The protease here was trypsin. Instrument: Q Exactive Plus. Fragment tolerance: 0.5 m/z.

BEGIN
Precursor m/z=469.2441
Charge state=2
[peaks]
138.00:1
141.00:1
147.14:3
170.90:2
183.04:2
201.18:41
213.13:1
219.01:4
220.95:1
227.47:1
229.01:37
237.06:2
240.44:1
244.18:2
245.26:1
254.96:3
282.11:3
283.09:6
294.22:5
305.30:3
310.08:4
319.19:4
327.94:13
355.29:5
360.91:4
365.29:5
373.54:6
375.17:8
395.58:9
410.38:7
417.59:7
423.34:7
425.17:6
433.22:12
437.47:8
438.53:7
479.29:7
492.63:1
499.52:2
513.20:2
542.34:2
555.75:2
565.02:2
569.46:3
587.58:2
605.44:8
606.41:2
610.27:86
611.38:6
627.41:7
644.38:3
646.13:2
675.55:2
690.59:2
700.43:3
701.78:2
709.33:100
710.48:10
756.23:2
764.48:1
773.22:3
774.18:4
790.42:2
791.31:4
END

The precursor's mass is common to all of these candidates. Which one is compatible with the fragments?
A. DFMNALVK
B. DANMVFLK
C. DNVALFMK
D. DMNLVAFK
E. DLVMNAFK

Answer: E

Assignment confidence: 99%
Ion assignments:
147.14 y1
294.22 y2
365.29 y3
479.29 y4
610.27 y5
709.33 y6
229.01 b2
327.94 b3
644.38 b6
791.31 b7
310.08 b3-H2O
201.18 a2
611.38 y5 isotope
710.48 y6 isotope